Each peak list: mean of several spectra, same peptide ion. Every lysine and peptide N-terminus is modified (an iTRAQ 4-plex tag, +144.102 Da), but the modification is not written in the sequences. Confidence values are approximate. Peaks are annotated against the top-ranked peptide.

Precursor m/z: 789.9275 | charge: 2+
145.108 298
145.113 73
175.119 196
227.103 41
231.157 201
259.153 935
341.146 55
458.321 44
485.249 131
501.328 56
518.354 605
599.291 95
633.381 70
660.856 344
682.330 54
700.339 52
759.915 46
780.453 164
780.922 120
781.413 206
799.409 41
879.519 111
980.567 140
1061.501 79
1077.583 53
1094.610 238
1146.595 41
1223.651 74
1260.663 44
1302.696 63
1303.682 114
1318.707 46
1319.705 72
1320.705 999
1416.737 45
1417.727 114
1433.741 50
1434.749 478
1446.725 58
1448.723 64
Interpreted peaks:
| m/z | ion |
|---|---|
| 175.119 | y1 +R |
| 518.354 | y3 +AK |
| 633.381 | y4 +D |
| 780.453 | y5 +F |
| 879.519 | y6 +V |
| 980.567 | y7 +T |
| 1094.610 | y8 +N |
| 1223.651 | y9 +E |
| 1320.705 | y10 +P |
| 660.856 | y10^2+ |
| 259.153 | b1 +N |
| 485.249 | b3 +PE |
| 599.291 | b4 +N |
| 700.339 | b5 +T |
| 799.409 | b6 +V |
| 1061.501 | b8 +FD |
| 501.328 | y3-17 |
| 1077.583 | y8-17 |
| 1302.696 | y10-18 |
| 1303.682 | y10-17 |
| 682.330 | b5-18 |
| 231.157 | a1 |
| 780.922 | prec-18^2+ |
| 781.413 | prec-17^2+ |
| 227.103 | internal PE |
| 341.146 | internal PEN |
| 145.108 | intact tag |
Peptide: NPENTVFDAKR (99%)
Calculated monoisotopic mass: 1577.8405 Da
Explained intensity: 82%
Cleavages seen: 9 of 10
Residues the ladder does not order: A9-K10

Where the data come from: Taxonomy: Plasmodium falciparum. Fragmentation used: HCD.